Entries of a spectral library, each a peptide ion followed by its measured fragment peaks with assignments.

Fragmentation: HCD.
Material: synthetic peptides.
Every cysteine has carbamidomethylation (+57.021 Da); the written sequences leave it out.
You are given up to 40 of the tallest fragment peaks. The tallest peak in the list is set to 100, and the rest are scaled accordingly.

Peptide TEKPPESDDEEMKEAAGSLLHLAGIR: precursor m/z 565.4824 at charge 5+
129.102,24.53 203.103,29.26(a2) 231.098,21.85(b2) 240.134,8.41
333.706,17.35(y6++) 341.674,13.30(b6++) 416.261,14.74(y4) 518.818,15.31(y10++)
522.964,14.37(y15+++) 529.348,21.14(y5) 554.339,13.57(y11++) 558.281,8.20
558.480,12.08 558.679,10.20 561.881,38.14(precursor-H2O^5) 562.081,61.33(precursor-NH3^5)
562.282,50.33(precursor-NH3^5 iso1) 562.481,29.16(precursor-NH3^5 iso2) 589.854,15.06(y12++) 608.988,10.70(y17+++)
617.056,45.41 617.305,49.97 644.826,15.66 645.076,11.10
647.339,20.00(y18+++) 649.079,62.55 649.330,100.00 649.580,78.93
654.380,17.04(y13++) 666.409,16.22(y6) 677.088,21.89 677.338,25.77
681.341,18.07 681.590,23.85 681.841,23.48 685.678,18.89(y19+++)
714.689,48.57(y20+++) 718.422,8.35(y14++) 790.052,10.13(y22+++) 822.403,23.46(y23+++)
Estimated probability: 0.99

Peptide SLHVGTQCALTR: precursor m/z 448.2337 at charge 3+
101.070,18.54(imm. Q) 110.071,96.14(imm. H) 120.080,32.06 129.065,20.08
129.102,94.68 130.085,24.95 133.043,21.01(imm. C(cam)) 136.075,16.13
147.112,37.40 173.128,66.06(a2) 175.119,71.73(y1) 178.222,17.07
183.148,33.45 185.091,16.05 199.107,26.17 201.122,20.72(b2)
211.143,16.94 226.154,28.03 232.075,16.56(int(CA)) 237.134,25.29(int(HV))
258.156,42.92(y2-H2O) 259.140,29.69(y2-NH3) 276.167,44.26(y2) 320.170,25.37(b3-H2O)
338.181,100.00(b3) 357.248,43.58 377.194,15.59 389.249,81.25(y3)
437.248,37.11(b4) 444.282,33.57 460.287,78.03(y4) 474.301,25.17
494.270,15.71(b5) 577.308,22.69(b6-H2O) 595.321,16.77(b6) 603.296,17.80(y5-NH3)
620.317,41.48(y5) 621.309,23.39 654.415,35.23 670.425,55.57
Estimated probability: 0.99

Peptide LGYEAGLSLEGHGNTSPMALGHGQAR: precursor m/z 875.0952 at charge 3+
110.071,16.00(imm. H) 129.103,6.84 136.076,100.00(imm. Y) 171.113,9.06(b2)
175.119,13.93(y1) 193.097,16.82(int(GY-CO)) 195.088,11.05(int(GH)) 197.128,5.05
221.092,15.82(int(GY)) 258.145,4.95(int(GLS)) 265.118,8.30(int(YE-CO)) 293.113,12.66(int(YE))
334.177,9.45(b3) 350.135,10.63(int(GYE)) 361.185,5.25 421.171,5.58(int(GYEA))
431.236,19.65(y4) 519.274,5.58(y10++) 568.298,11.46(y5) 625.317,40.26(y6)
738.403,21.04(y7) 767.372,6.81(y15++) 778.355,8.09 795.889,8.08(y16++)
796.375,7.35 809.441,19.29(y8) 940.481,8.47(y9) 951.451,5.34(y19-H2O++)
952.443,5.09 960.462,8.36(y19++) 1020.501,6.35(y10-NH3) 1037.020,5.17
1037.529,53.27(y10) 1045.513,7.60(y21++) 1081.034,5.29(y22++) 1124.560,17.96(y11)
1225.612,9.63(y12) 1339.653,7.52(y13) 1396.674,23.11(y14) 1590.757,6.35(y16)
Estimated probability: 0.99

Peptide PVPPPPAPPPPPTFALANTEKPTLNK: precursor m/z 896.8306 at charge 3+
120.081,55.52(imm. F) 126.055,25.85 129.102,26.59(y1-H2O) 195.113,30.48
197.128,30.02(b2) 261.155,27.55(y2) 279.158,66.80 327.684,93.59
363.202,32.56(int(PPPA)) 376.211,58.11 424.736,25.70 460.255,70.36(int(PPPPA))
514.782,45.60 523.787,31.83 535.786,18.26 558.307,19.04(y10++)
572.340,94.20(y5) 588.317,100.00 597.320,18.98 632.840,48.60
678.376,18.44 700.432,27.33(y6) 766.755,63.40 799.111,32.51
825.783,19.69 829.478,24.16(y7) 831.458,69.60(y24+++) 871.478,18.82(y16++)
920.008,36.88(y17++) 930.522,25.17(y8) 968.536,29.00(y18++) 1017.056,57.80(y19++)
1028.555,33.93 1044.569,54.50 1046.571,35.49 1098.577,20.67(y10-NH3)
1115.605,57.09(y10) 1149.634,46.09(y22++) 1228.685,25.88(y11) 1264.679,22.67
Estimated probability: 0.99